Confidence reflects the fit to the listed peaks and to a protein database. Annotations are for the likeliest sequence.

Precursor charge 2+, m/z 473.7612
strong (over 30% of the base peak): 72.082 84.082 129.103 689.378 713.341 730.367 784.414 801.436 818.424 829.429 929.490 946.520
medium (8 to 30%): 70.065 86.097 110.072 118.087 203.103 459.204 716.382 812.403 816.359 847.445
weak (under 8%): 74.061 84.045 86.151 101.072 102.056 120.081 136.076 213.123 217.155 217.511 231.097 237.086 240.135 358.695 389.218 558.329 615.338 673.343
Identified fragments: {"imm. V": 72.082, "imm. E-18": 84.045, "imm. K-17": 84.082, "imm. E": 102.056, "y1": 118.087, "y2": 217.155, "b2-18": 240.135, "y5": 558.329, "y6": 689.378, "b6-17": 713.341, "b6": 730.367, "b7-17": 812.403, "y7": 818.424, "b7": 829.429, "prec": 946.520}
Matches:
1. KEMRANVV, 0.99
Theoretical neutral mass: 945.5066 Da
Precursor error: +1.3 ppm
Explained intensity: 58%
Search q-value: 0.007
Residues whose order the peaks leave open: R4-N6

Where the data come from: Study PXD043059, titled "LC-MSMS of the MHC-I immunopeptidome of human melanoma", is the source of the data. The biological material was derived from Homo sapiens. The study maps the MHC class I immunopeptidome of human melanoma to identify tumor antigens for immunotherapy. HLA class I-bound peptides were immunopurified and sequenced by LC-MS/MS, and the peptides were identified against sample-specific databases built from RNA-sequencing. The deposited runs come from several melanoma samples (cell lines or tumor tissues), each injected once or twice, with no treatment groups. Recorded for this sample: extract: MHC class I immunoprecipitated peptides. There was no protease digestion in this experiment. The instrument in this experiment was orbitrap.